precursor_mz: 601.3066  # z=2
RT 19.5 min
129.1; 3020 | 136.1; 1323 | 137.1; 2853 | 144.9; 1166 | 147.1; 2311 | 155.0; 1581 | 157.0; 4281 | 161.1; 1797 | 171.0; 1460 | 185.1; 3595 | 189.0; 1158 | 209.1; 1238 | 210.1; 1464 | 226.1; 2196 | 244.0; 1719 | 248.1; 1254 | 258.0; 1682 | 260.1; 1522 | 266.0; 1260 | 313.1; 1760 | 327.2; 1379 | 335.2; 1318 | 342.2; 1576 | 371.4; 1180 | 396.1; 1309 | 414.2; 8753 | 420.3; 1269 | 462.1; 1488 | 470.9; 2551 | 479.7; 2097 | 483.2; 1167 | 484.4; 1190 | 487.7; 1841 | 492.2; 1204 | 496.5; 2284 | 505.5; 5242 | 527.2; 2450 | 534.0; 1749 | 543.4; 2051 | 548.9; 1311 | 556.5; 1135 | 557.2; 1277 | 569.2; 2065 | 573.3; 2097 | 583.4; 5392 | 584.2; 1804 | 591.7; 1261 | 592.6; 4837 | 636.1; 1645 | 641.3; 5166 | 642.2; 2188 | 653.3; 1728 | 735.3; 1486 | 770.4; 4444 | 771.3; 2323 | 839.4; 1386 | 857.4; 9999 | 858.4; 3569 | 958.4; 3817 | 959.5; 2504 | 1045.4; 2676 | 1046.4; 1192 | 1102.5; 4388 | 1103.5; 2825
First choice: VGSTSENITQR[Label:13C(6)15N(4)] (99%)
Mods: a heavy SILAC label on R11; Precursor error: +1.0 ppm; Share of listed intensity explained: 53%; Protein's organism: Saccharomyces cerevisiae; Residues the ladder does not order: none
Marked peaks: 129.1 a2; 157.0 b2; 185.1 y1; 226.1 b3-18; 244.0 b3; 313.1 y2; 327.2 b4-18; 396.1 y3-18; 414.2 y3; 479.7 y8^2+; 527.2 y4; 592.6 p-18^2+; 641.3 y5; 642.2 y5 13C; 770.4 y6; 839.4 y7-18; 857.4 y7; 858.4 y7 13C; 958.4 y8; 959.5 y8 13C; 1045.4 y9; 1046.4 y9 13C; 1102.5 y10; 1103.5 y10 13C

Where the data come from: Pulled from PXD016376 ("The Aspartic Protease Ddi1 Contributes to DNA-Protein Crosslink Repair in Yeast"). Taxon: Saccharomyces cerevisiae. The digestion used trypsin. For these measurements the instrument was Orbitrap Fusion and fragmentation was done by HCD. Fragments were measured at unit resolution, so match them within 0.5 m/z.